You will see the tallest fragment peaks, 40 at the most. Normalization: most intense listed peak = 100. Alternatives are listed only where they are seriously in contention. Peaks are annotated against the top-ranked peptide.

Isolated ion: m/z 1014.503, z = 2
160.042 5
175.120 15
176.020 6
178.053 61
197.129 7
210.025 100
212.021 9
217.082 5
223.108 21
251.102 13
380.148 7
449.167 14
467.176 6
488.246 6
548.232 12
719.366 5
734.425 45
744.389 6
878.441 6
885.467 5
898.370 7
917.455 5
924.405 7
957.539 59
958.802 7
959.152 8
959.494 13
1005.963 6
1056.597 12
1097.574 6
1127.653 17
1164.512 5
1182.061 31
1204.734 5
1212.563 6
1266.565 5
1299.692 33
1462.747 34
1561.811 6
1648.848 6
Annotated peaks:
  175.120 y1 +R
  957.539 y8
  1056.597 y9 +V
  1127.653 y10 +A
  1299.692 y12 +GD
  1462.747 y13 +Y
  1561.811 y14 +V
  1648.848 y15 +S
  251.102 b2 +SY
  380.148 b3 +E
  467.176 b4 +S
  744.389 y6-NH3
  449.167 b4-H2O
  548.232 b5-H2O
  223.108 a2
  197.129 VP internal
  217.082 ES internal
Match: SYESVYGDAVPVKELSER
How sure: 99%
Elemental formula: C89H138N22O32; Theoretical neutral mass: 2026.9848 Da; Intensity explained: 43%; Bonds covered: 9 of 17; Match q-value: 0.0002; From protein: Proteasome subunit alpha type-3 (PAG1, O23715); Neutral mass: 2026.991 Da

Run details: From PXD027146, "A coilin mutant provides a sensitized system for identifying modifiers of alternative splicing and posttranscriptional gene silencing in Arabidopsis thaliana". Taxonomy: Arabidopsis thaliana. Conditions of this sample: strain: Col-0; material: seedlings; time: 2 weeks old. Digestion enzyme: trypsin. Note that the data were acquired on Q Exactive with HCD fragmentation.